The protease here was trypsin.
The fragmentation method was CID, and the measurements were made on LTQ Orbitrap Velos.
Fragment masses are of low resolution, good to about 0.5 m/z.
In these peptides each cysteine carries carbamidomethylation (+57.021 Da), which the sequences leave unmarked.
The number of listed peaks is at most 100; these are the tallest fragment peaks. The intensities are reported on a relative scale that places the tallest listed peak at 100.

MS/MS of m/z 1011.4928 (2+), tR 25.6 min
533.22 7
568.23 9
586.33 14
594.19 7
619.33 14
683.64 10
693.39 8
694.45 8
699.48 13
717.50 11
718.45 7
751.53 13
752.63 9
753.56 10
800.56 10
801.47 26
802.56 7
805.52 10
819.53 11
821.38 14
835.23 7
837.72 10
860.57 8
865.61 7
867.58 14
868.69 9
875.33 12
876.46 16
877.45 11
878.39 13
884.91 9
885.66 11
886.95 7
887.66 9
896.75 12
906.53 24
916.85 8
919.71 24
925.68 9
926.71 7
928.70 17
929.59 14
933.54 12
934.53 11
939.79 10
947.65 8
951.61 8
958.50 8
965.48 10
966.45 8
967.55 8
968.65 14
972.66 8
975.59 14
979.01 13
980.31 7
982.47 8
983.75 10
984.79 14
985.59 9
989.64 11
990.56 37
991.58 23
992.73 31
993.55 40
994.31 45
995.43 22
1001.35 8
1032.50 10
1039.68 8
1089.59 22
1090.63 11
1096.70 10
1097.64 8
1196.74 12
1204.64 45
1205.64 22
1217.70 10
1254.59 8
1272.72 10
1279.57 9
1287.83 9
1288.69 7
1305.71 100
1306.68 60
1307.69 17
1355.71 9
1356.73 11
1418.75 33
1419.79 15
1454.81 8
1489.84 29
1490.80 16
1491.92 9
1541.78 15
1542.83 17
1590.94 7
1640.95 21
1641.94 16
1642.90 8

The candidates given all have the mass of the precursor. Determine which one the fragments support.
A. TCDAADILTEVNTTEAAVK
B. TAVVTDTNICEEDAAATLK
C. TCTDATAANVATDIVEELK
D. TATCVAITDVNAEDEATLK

Chosen: D (TATCVAITDVNAEDEATLK). How many b and y ions match? 4 for A, 6 for B, 1 for C and 16 for D.

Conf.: 99%
Fragment assignments:
1305.71,y12
1306.68,y12 iso1
1204.64,y11
990.56,y9
1418.75,y13
1489.84,y14
991.58,y9 iso1
1205.64,y11 iso1
1089.59,y10
876.46,y8
1490.80,y14 iso1
1419.79,y13 iso1
586.33,b6-18
699.48,b7-18
933.54,b9
1090.63,y10 iso1
877.45,y8 iso1
717.50,b7
1217.70,b12
1032.50,b10
805.52,y7
925.68,y17(2+)
1590.94,b15
533.22,b5